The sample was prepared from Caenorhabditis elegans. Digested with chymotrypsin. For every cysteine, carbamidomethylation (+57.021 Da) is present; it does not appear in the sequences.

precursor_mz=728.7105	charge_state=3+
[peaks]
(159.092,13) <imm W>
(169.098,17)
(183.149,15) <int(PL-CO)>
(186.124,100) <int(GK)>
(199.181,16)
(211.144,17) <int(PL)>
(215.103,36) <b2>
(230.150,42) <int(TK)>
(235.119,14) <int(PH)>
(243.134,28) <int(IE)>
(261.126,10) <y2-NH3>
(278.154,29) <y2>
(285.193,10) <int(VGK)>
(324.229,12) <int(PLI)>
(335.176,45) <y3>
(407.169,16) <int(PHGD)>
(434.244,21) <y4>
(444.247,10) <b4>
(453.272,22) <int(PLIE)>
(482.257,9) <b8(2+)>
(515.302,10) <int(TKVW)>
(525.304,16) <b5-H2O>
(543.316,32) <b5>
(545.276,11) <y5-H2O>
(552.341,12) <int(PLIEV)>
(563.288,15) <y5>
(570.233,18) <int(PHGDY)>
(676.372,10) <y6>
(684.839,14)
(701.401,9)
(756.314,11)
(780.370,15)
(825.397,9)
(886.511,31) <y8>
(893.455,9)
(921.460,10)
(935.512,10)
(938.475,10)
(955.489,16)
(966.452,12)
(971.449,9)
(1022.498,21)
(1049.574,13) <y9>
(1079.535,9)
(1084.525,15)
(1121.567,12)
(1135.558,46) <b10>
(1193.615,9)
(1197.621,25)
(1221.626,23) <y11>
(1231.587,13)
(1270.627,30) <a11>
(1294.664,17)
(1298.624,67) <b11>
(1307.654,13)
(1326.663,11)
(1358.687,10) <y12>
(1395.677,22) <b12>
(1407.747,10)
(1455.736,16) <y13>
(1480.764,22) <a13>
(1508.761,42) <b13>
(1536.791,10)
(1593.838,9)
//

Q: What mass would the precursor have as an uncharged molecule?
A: Computed: 2183.110 Da. Method: (m/z − 1.00728) × 3.

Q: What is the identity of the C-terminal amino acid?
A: Methionine, M.

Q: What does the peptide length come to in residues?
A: The peptide has 19 residues.

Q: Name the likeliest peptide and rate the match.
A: DVTKVWPHGDYPLIEVGKM
P(correct): 99%